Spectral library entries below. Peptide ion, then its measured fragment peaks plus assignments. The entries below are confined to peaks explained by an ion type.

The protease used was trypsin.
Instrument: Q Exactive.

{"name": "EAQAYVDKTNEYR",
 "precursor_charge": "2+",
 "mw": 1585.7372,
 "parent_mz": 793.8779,
 "m_z": [136.076, 173.093, 175.119, 183.077, 200.103, 201.088, 235.108, 271.140, 311.135, 329.147, 338.183, 382.173, 400.183, 545.235, 581.268, 594.288, 682.317, 685.326, 810.410, 925.440, 1007.479, 1024.506, 1170.543, 1187.569, 1258.607],
 "y": [9, 8, 10, 8, 12, 4, 4, 4, 46, 20, 25, 14, 14, 3, 13, 9, 33, 10, 84, 89, 7, 100, 3, 99, 88],
 "ion": ["imm(Y)", "a2", "y1", "b2-H2O", "int. AQ", "b2", "int. AY", "int. AQA", "b3-H2O", "b3", "y2", "b4-H2O", "b4", "b5-H2O", "y4", "y9 2+", "y5", "y11-NH3 2+", "y6", "y7", "y8-NH3", "y8", "y9-NH3", "y9", "y10"]}
P(correct): 99%

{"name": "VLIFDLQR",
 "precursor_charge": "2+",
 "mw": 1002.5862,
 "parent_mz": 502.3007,
 "m_z": [72.082, 84.045, 86.097, 120.081, 175.119, 185.165, 199.181, 213.160, 227.175, 233.165, 242.150, 261.160, 286.151, 303.179, 376.187, 399.236, 416.263, 489.271, 531.289, 661.331, 678.357, 774.418, 791.442, 904.527],
 "y": [58, 3, 96, 7, 13, 60, 7, 35, 2, 7, 2, 2, 6, 3, 8, 2, 43, 2, 29, 4, 90, 2, 100, 14],
 "ion": ["imm(V)", "imm(Q-NH3)", "imm(L/I)", "imm(F)", "y1", "a2", "int. LI-CO", "b2", "int. LI", "int. IF-CO", "int. LQ", "int. IF", "y2-NH3", "y2", "int. IFD", "y3-NH3", "y3", "int. LIFD", "y4", "y5-NH3", "y5", "y6-NH3", "y6", "y7"]}
P(correct): 99%

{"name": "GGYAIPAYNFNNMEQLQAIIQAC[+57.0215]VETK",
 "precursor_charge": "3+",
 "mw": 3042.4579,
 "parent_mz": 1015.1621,
 "m_z": [242.150, 248.161, 278.114, 313.187, 321.156, 349.151, 359.193, 377.203, 434.240, 446.204, 462.235, 476.272, 593.273, 636.303, 707.341, 818.377, 835.399, 948.483, 1061.567, 1132.604, 1243.641, 1260.666, 1373.748],
 "y": [9, 13, 60, 10, 28, 100, 11, 8, 32, 14, 19, 11, 10, 32, 46, 24, 44, 90, 51, 55, 17, 28, 17],
 "ion": ["int. QL", "y2", "b3", "int. LQA", "a4", "b4", "y3-H2O", "y3", "a5", "int. PAYN", "b5", "y4", "int. PAYNF", "y5", "y6", "y7-NH3", "y7", "y8", "y9", "y10", "y11-NH3", "y11", "y12"]}
P(correct): 99%

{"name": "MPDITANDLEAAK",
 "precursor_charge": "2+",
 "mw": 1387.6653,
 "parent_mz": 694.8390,
 "m_z": [104.053, 129.102, 130.086, 147.112, 173.091, 185.092, 201.105, 201.123, 213.086, 218.150, 229.099, 230.077, 289.186, 301.115, 326.170, 344.127, 402.159, 418.228, 427.217, 531.313, 629.313, 646.337, 760.382, 831.418, 858.359, 932.465, 1045.543, 1160.575, 1257.624],
 "y": [51, 24, 12, 23, 6, 20, 11, 14, 100, 15, 11, 7, 23, 8, 25, 57, 9, 19, 6, 17, 7, 7, 15, 27, 5, 60, 23, 20, 12],
 "ion": ["imm(M)", "y1-H2O", "y1-NH3", "y1", "int. TA", "int. PD-CO", "a2", "y2-NH3", "int. PD", "y2", "b2", "int. ND", "y3", "int. AND", "int. PDI", "b3", "int. TAND", "y4", "int. PDIT", "y5", "y12 2+", "y6", "y7", "y8", "b8", "y9", "y10", "y11", "y12"]}
P(correct): 99%